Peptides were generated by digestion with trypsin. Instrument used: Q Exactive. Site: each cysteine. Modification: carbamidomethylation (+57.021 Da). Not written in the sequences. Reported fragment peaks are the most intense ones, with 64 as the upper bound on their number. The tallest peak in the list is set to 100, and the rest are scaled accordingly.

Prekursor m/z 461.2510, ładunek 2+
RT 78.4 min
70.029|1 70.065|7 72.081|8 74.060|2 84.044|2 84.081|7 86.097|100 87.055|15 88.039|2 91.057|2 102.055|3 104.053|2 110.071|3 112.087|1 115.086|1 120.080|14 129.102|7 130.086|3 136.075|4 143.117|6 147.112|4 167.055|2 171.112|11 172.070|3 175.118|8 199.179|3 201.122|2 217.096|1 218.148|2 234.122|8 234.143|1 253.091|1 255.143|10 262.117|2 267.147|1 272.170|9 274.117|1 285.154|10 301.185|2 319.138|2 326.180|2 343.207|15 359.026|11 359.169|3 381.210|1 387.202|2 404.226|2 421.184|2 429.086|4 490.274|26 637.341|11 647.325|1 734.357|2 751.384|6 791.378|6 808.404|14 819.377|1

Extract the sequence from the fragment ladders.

The precursor has m/z 461.2510 and charge 2+, which gives a neutral mass of 920.487 Da.

y series, C-terminal end first, starting from the mass of water plus a proton (19.018):
y1 175.118: +156.100 = R
y2 272.170: +97.052 = P
y3 343.207: +71.037 = A
y4 490.274: +147.067 = F
y5 637.341: +147.067 = F
y6 751.384: +114.043 = N
y7 808.404: +57.020 = G
MH+ exceeds the last y ion by 113.09, corresponding to L/I

b series, read from the N-terminus, beginning at a proton (1.007):
b2 171.112: +170.105 = a gap, perhaps A + V, or G + L/I
b3 285.154: +114.042 = N

The matching peptide is LGNFFAPR; 920.487 Da is its calculated mass. The steps do not tell L from I, so the letters chosen there are not shown by the ladders.

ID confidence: 0.99
Labelled peaks:
* 70.065 = immonium P
* 86.097 = immonium L/I
* 87.055 = immonium N
* 112.087 = immonium R-NH3
* 120.080 = immonium F
* 143.117 = a2
* 171.112 = b2
* 172.070 = int GN
* 175.118 = y1
* 234.122 = int NF-CO
* 255.143 = y2-NH3
* 262.117 = int NF
* 272.170 = y2
* 285.154 = b3
* 319.138 = int GNF
* 326.180 = y3-NH3
* 343.207 = y3
* 490.274 = y4
* 637.341 = y5
* 734.357 = y6-NH3
* 751.384 = y6
* 791.378 = y7-NH3
* 808.404 = y7